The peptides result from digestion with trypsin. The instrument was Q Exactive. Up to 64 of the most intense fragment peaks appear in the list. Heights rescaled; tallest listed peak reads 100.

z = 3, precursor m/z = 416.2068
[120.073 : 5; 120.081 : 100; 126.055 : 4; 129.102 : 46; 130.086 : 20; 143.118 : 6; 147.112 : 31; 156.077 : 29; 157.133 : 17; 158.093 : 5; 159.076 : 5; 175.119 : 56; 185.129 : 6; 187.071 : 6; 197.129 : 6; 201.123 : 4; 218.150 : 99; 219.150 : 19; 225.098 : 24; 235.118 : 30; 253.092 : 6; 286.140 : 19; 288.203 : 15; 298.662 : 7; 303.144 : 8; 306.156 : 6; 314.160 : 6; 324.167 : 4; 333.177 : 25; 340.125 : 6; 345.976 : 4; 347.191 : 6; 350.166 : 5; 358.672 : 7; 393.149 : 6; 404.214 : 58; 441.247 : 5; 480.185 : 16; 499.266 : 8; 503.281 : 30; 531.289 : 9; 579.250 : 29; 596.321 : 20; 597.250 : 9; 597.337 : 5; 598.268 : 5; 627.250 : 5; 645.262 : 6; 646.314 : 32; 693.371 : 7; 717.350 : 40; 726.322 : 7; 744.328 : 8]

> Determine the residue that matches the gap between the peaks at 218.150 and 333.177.
Peak-to-peak difference 115.027; matches aspartate (D), residue mass 115.027.

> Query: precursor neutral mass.
By the relation M = (m/z − 1.00728) × 3, M is 1245.599 Da.

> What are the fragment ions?
y1 +K = 147.112 | y2 +A = 218.150 | y3 +D = 333.177 | y4 +A = 404.214 | y5 +V = 503.281 | b3 +VSH = 324.167 | b7 = 744.328 | y1-H2O = 129.102 | y1-NH3 = 130.086 | y2-NH3 = 201.123 | b3-H2O = 306.156 | b6-H2O = 579.250 | b7-H2O = 726.322 | internal GT = 159.076 | internal AD = 187.071 | internal SH = 225.098 | internal HD = 253.092 | internal VAD = 286.140 | internal SHD = 340.125 | F immonium = 120.081

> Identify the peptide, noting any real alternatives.
VSHDGTFVADAK
Posterior probability: 99%

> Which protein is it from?
Dipeptidyl-peptidase 5 (AFUA_2G09030, P0C959, Aspergillus fumigatus), residues 582 to 593.

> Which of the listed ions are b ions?
b3 and b7.

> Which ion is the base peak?
The ion F immonium gives the peak at m/z 120.081; it corresponds to the immonium ion of phenylalanine.